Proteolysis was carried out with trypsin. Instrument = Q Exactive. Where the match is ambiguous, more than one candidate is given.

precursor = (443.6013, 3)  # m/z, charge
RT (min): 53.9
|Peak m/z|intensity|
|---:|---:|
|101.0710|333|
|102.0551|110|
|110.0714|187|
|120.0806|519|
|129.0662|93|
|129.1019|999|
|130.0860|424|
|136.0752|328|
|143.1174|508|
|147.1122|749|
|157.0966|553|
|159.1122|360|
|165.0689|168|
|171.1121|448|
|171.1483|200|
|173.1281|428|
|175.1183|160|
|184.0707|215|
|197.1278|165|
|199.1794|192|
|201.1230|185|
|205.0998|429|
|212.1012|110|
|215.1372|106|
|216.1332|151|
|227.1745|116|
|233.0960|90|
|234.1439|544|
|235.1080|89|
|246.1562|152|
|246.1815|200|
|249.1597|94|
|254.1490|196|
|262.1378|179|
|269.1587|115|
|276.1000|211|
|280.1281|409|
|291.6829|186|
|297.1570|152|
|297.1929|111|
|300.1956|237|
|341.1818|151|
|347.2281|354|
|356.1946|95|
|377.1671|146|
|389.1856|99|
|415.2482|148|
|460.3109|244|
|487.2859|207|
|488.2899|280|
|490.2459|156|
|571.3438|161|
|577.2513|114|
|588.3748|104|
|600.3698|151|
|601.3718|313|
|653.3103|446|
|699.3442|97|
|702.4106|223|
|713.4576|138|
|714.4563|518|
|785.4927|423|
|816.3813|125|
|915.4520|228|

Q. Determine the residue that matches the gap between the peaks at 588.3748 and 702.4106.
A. The gap equals 114.0358 and corresponds to asparagine (N), which has a residue mass of 114.0429.

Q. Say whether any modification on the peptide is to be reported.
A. No, nothing to report.

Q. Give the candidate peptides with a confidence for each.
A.
* KKQEINQLLSK (0.99)

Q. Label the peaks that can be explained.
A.
147.1122 y1
234.1439 y2
347.2281 y3
460.3109 y4
588.3748 y5
702.4106 y6
129.1019 b2 2+
130.0860 y1-NH3
216.1332 y2-H2O
571.3438 y5-NH3
356.1946 internal-INQ
101.0710 Imm-Q
102.0551 Imm-E

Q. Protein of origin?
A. Ribosomal RNA-processing protein 7 (RRP7, P25368), residues 266 to 276.

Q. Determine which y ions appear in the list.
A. y1, y2, y3, y4, y5 and y6.

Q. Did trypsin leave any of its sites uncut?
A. Count: 2. Location: after K1 and K2.

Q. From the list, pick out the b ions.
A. b2.